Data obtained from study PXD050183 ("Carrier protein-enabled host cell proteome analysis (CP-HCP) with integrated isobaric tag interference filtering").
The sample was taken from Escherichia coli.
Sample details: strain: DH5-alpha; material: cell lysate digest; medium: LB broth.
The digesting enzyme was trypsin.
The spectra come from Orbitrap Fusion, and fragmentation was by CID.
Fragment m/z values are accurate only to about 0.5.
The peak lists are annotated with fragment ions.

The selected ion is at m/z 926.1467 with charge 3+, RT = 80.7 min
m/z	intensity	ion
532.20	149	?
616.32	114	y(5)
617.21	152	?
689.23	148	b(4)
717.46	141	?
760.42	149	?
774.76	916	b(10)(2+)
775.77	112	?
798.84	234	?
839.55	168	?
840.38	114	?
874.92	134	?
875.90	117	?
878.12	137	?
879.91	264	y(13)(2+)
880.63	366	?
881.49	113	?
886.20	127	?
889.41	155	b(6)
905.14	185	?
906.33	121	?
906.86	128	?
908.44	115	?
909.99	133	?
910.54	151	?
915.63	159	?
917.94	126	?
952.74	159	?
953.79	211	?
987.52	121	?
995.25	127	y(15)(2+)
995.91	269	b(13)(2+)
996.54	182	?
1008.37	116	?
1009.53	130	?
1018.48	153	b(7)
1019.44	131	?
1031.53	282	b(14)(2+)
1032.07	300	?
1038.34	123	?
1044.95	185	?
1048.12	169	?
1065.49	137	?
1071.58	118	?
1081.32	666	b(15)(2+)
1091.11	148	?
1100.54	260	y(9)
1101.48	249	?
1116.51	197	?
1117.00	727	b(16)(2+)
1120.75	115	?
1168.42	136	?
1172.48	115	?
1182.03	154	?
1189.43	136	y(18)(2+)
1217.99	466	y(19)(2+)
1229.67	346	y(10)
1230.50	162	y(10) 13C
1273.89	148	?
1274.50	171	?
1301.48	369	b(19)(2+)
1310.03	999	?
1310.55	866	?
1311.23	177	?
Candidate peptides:
1. (+229.16)-LGC(+57.02)EVTEGK(+229.16)DEWQAVAPSWR	99%
Elemental formula: C117[13C]8H192N30[15N]2O37S | Calculated monoisotopic mass: 2775.4056 Da | Precursor mass error: +4.6 ppm | Share of listed intensity explained: 38% | Cleavages seen: 13 of 19 | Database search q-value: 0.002 | Protein: Phenylalanine--tRNA ligase beta subunit (pheT, Q8XE32) | Residues: 433-452 | Species: Escherichia coli